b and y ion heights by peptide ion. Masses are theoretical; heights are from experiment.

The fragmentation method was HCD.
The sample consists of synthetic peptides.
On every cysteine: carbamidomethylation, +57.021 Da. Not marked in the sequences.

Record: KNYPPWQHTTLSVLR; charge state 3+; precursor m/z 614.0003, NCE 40
ion 136.074: 616 immonium Y
ion 175.119: 989 y(1)
ion 243.145: 272 b(2)
ion 252.134: 19 b(4)++
ion 288.203: 235 y(2)
ion 387.271: 95 y(3)
ion 393.700: 18 b(6)++
ion 406.208: 258 b(3)
ion 463.775: 178 y(8)++
ion 474.303: 357 y(4)
ion 503.261: 112 b(4)
ion 527.804: 24 y(9)++
ion 587.388: 327 y(5)
ion 600.314: 57 b(5)
ion 620.844: 109 y(10)++
ion 669.370: 445 y(11)++
ion 688.435: 714 y(6)
ion 717.896: 974 y(12)++
ion 786.393: 75 b(6)
ion 789.483: 999 y(7)
ion 914.452: 62 b(7)
ion 926.542: 905 y(8)
ion 1054.600: 378 y(9)
ion 1240.680: 183 y(10)
ion 1337.732: 253 y(11)
ion 1434.785: 23 y(12)

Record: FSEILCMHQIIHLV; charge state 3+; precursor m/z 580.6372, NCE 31
ion 231.170: 411 y(2)
ion 235.108: 812 b(2)
ion 364.150: 258 b(3)
ion 368.229: 999 y(3)
ion 430.261: 195 y(7)++
ion 481.313: 197 y(4)
ion 495.781: 200 y(8)++
ion 575.797: 526 y(9)++
ion 594.397: 220 y(5)
ion 632.339: 852 y(10)++
ion 688.881: 527 y(11)++
ion 722.456: 157 y(6)
ion 753.402: 674 y(12)++
ion 755.371: 129 b(12)++
ion 796.918: 853 y(13)++
ion 859.515: 355 y(7)
ion 990.555: 288 y(8)
ion 1150.586: 274 y(9)
ion 1263.670: 154 y(10)

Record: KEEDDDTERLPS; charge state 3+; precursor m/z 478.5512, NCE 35
ion 106.050: 465 y(1)
ion 203.103: 974 y(2)
ion 387.187: 146 b(3)
ion 472.288: 324 y(4)
ion 502.214: 192 b(4)
ion 559.733: 999 b(9)++
ion 601.330: 592 y(5)
ion 616.276: 160 b(10)++
ion 617.241: 256 b(5)
ion 702.378: 163 y(6)
ion 732.268: 347 b(6)

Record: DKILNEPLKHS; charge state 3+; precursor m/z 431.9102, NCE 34
ion 106.050: 323 y(1)
ion 243.109: 999 y(2)
ion 244.129: 478 b(2)
ion 291.174: 693 y(5)++
ion 292.674: 39 b(5)++
ion 355.695: 9 y(6)++
ion 357.213: 424 b(3)
ion 371.204: 327 y(3)
ion 412.717: 190 y(7)++
ion 462.263: 64 b(8)++
ion 469.259: 583 y(8)++
ion 484.288: 218 y(4)
ion 525.801: 365 y(9)++
ion 526.311: 247 b(9)++
ion 581.341: 982 y(5)
ion 584.340: 127 b(5)
ion 594.840: 22 b(10)++
ion 710.383: 76 y(6)
ion 713.383: 66 b(6)
ion 824.426: 224 y(7)
ion 937.510: 62 y(8)
ion 1051.615: 10 b(9)

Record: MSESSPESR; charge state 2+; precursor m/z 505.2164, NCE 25
ion 175.119: 35 y(1)
ion 219.080: 467 b(2)
ion 244.627: 55 y(4)++
ion 262.151: 37 y(2)
ion 348.122: 169 b(3)
ion 396.180: 57 y(7)++
ion 435.154: 63 b(4)
ion 439.696: 102 y(8)++
ion 488.246: 739 y(4)
ion 522.186: 39 b(5)
ion 575.278: 445 y(5)
ion 662.310: 855 y(6)
ion 791.353: 949 y(7)
ion 878.385: 999 y(8)

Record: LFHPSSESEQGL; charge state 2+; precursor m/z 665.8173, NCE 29
ion 132.102: 481 y(1)
ion 189.123: 999 y(2)
ion 261.160: 28 b(2)
ion 317.182: 340 y(3)
ion 398.219: 792 b(3)
ion 399.693: 40 b(7)++
ion 443.209: 125 b(8)++
ion 446.225: 20 y(4)
ion 495.271: 20 b(4)
ion 507.730: 296 b(9)++
ion 533.257: 29 y(5)
ion 571.759: 202 b(10)++
ion 582.303: 79 b(5)
ion 600.270: 240 b(11)++
ion 669.336: 83 b(6)
ion 798.378: 481 b(7)
ion 885.410: 457 b(8)
ion 933.416: 61 y(9)
ion 1014.453: 847 b(9)
ion 1070.475: 15 y(10)
ion 1142.511: 554 b(10)
ion 1199.533: 224 b(11)
ion 1217.543: 19 y(11)

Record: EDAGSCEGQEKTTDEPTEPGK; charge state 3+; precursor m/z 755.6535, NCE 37
ion 147.113: 100 y(1)
ion 204.134: 172 y(2)
ion 245.077: 223 b(2)
ion 301.187: 999 y(3)
ion 314.669: 31 y(6)++
ion 430.230: 43 y(4)
ion 628.330: 204 y(6)
ion 757.373: 45 y(7)
ion 758.860: 40 y(14)++
ion 823.381: 33 y(15)++
ion 872.400: 69 y(8)
ion 973.447: 68 y(9)
ion 975.423: 32 y(18)++
ion 1074.495: 53 y(10)

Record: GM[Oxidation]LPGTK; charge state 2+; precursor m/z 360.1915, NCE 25
ion 147.113: 337 y(1)
ion 205.064: 655 b(2)
ion 248.160: 78 y(2)
ion 305.182: 137 y(3)
ion 318.148: 92 b(3)
ion 331.681: 111 y(6)++
ion 402.235: 999 y(4)
ion 515.319: 953 y(5)

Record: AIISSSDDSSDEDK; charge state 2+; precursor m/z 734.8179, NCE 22
ion 185.128: 427 b(2)
ion 298.213: 305 b(3)
ion 385.245: 120 b(4)
ion 586.215: 79 y(11)++
ion 642.757: 806 y(12)++
ion 795.300: 82 y(7)
ion 910.327: 109 y(8)
ion 997.359: 245 y(9)
ion 1084.391: 316 y(10)
ion 1171.423: 999 y(11)
ion 1284.507: 489 y(12)